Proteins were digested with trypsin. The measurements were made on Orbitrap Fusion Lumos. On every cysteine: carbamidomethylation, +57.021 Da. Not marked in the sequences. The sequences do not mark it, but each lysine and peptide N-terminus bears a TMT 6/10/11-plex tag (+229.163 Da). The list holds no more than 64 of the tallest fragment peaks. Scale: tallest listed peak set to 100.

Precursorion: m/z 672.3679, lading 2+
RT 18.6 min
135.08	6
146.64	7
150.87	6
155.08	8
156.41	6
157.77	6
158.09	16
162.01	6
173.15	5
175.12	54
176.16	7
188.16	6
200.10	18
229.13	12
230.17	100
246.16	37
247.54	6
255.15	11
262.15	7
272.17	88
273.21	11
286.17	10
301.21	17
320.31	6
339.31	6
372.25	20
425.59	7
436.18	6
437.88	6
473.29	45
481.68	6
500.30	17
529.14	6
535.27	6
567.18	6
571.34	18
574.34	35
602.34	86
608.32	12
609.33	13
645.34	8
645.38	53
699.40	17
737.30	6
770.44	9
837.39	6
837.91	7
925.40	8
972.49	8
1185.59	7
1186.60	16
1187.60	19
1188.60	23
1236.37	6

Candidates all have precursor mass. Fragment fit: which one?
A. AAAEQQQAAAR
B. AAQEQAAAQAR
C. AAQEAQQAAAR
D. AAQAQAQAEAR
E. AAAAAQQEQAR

D fits best. Totals of matched b and y ions: 5 for A, 6 for B, 6 for C, 10 for D and 5 for E.

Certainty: 99%
Peaks accounted for:
175.12: y1 +R
246.16: y2 +A
645.34: y6
972.49: y9 +QAQ
301.21: b1 +A
372.25: b2 +A
500.30: b3 +Q
571.34: b4 +A
699.40: b5 +Q
770.44: b6 +A
158.09: y1-NH3
229.13: y2-NH3
273.21: a1
230.17: whole tag